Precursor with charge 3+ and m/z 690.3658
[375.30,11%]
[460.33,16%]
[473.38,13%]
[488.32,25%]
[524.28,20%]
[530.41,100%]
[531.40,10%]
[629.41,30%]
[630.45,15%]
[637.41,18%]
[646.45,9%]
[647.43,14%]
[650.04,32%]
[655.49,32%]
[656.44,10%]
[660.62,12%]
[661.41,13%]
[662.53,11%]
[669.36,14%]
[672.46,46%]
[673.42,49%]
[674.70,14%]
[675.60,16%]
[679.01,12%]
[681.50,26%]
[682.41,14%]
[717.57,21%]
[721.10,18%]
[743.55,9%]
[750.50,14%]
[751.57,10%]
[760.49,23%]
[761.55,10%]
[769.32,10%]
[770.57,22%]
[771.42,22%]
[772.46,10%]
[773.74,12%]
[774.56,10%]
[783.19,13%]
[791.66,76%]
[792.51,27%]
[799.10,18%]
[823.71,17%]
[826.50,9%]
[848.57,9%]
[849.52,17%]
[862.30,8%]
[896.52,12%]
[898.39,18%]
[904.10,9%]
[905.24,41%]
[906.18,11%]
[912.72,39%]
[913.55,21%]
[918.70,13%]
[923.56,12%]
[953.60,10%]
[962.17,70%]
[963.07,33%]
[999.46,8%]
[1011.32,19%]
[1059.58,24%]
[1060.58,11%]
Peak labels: 473.38 y4 | 530.41 y5 +G | 629.41 y6 +V | 760.49 y7 +M | 923.56 y8 +Y | 650.04 y11²⁺ +PMF | 791.66 y13²⁺ +PW | 905.24 y15²⁺ +NI | 375.30 b3 +FLN | 488.32 b4 +I | 999.46 b8 | 655.49 b10²⁺ +FY | 721.10 b11²⁺ +M | 770.57 b12²⁺ +V | 799.10 b13²⁺ +G | 912.72 b15²⁺ +NL | 962.17 b16²⁺ +V | 460.33 a4 | 531.40 y5 13C | 630.45 y6 13C | 761.55 y7 13C
Ranking:
#1 FLNIPWPMFYMVGNLVK (99%)
Modifications: none | Elemental formula: C102H149N21O21S2 | Calculated mass: 2068.0678 Da | Bonds covered: 12 of 16 | Residues the ladder does not order: F1-L2, P5-W6, P7-M8, N14-L15

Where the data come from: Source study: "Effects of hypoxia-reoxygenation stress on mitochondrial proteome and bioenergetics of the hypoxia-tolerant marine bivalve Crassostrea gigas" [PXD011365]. The sample under study is from Magallana gigas. The sample: material: gill mitochondria; extract: phosphoprotein-enriched mitochondrial proteins. Digestion protease: trypsin. Low-resolution MS/MS; allow 0.5 m/z on fragment masses.